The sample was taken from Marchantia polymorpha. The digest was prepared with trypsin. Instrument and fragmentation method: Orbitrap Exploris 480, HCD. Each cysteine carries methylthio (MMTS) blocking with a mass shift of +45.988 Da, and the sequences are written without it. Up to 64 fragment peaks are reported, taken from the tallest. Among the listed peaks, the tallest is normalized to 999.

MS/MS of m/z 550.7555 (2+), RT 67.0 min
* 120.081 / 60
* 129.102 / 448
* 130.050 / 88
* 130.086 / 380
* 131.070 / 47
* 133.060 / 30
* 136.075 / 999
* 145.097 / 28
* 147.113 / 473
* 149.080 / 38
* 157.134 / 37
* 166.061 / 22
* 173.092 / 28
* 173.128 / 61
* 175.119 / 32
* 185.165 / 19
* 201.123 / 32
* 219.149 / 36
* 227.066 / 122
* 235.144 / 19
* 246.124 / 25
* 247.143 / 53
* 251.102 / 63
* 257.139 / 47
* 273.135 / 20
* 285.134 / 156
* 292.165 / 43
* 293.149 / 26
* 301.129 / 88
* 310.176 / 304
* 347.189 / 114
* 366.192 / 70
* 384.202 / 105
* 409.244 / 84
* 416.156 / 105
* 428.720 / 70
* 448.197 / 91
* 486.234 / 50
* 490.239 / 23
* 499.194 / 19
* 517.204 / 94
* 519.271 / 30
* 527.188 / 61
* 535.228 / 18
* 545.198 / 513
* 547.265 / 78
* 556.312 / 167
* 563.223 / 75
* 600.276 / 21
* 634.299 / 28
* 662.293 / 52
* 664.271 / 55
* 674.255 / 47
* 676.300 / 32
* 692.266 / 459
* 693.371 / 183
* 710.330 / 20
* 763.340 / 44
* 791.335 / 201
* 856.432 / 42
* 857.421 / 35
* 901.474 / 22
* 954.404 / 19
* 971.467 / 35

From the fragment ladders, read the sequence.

Converting the precursor at m/z 550.7555 (2+) to neutral mass gives 1099.496 Da.

From the C-terminus, the y series, with water plus one proton (19.018) as its origin:
y1 147.113: +128.095 = K
y2 310.176: +163.063 = Y
y3 409.244: +99.068 = V
y4 556.312: +147.068 = F
y5 693.371: +137.059 = H
y6 856.432: +163.061 = Y
y7 971.467: +115.035 = D
From the final y ion to the whole peptide (MH+): 129.04 = maybe E

For the b series, read from the N-terminus and start from a proton (1.007):
b1 130.050: +129.043 = maybe E
b ion 545.198: +415.148 = a gap that this step does not resolve
b ion 692.266: +147.068 = F
b ion 791.335: +99.069 = V
b ion 954.404: +163.069 = Y
Delta (MH+ - H2O - last b): 128.09 = K

Combined: <129.043>DYHFVYK. These steps give only the mass of each gap.

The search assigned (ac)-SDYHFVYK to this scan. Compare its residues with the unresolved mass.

(ac)-S accounts for the 129.043 gap (calc. 129.043).
Peptide mass: 1099.497 Da (calculated).

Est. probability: 0.99
Peaks accounted for: 147.113 = y1+ | 310.176 = y2+ | 409.244 = y3+ | 556.312 = y4+ | 693.371 = y5+ | 347.189 = y5++ | 856.432 = y6+ | 428.720 = y6++ | 971.467 = y7+ | 486.234 = y7++ | 130.050 = b1+ | 545.198 = b4+ | 692.266 = b5+ | 791.335 = b6+ | 954.404 = b7+ | 129.102 = y1-H2O+ | 130.086 = y1-NH3+ | 292.165 = y2-H2O+ | 293.149 = y2-NH3+ | 227.066 = b2-H2O+ | 527.188 = b4-H2O+ | 674.255 = b5-H2O+ | 517.204 = a4+ | 664.271 = a5+ | 763.340 = a6+ | 219.149 = FV-CO internal | 247.143 = FV internal | 257.139 = HF-CO internal | 273.135 = YH-CO internal | 285.134 = HF internal | 301.129 = YH internal | 384.202 = HFV internal | 416.156 = DYH internal | 448.197 = YHF internal | 547.265 = YHFV internal | 563.223 = DYHF internal | 120.081 = Imm-F | 136.075 = Imm-Y